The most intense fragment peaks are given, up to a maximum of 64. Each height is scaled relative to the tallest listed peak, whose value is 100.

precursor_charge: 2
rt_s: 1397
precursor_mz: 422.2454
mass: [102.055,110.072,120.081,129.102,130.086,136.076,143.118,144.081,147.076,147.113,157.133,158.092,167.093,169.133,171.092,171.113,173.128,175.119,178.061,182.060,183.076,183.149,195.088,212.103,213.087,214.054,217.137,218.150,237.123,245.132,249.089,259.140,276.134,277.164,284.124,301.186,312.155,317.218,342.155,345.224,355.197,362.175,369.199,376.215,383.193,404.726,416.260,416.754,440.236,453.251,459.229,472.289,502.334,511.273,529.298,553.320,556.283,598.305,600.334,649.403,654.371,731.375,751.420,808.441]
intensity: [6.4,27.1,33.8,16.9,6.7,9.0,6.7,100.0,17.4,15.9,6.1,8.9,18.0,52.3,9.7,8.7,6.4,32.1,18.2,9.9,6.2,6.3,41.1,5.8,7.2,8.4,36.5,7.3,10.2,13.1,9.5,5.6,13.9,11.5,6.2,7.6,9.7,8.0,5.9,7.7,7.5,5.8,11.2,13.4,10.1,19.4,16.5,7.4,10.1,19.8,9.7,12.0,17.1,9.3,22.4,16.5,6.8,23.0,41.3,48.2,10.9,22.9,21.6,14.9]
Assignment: GHFLLTR (favoured)
Peak identities:
m/z 110.072: imm. H
m/z 120.081: imm. F
m/z 158.092: y1-NH3
m/z 167.093: a2
m/z 175.119: y1
m/z 195.088: b2
m/z 259.140: y2-NH3
m/z 342.155: b3
m/z 502.334: y4
m/z 649.403: y5
Probably co-isolated: TM[Oxidation]IPPLSAAGHR, 3+, precursor 422.89. Ions: b2 249.089, b3 362.175, y3 369.199, y4 440.236, b4 459.229, y5 511.273, b5 556.283, y6 598.305, y8 808.441

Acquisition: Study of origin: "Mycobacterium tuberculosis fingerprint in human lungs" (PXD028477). Species in the dataset: Homo sapiens and Mycobacterium tuberculosis H37Rv. Experimental condition: material: exhaled breath condensate; extract: total protein, trypsin digest. Proteolytic enzyme: trypsin. The mass spectrometer used for acquisition was Q Exactive HF-X.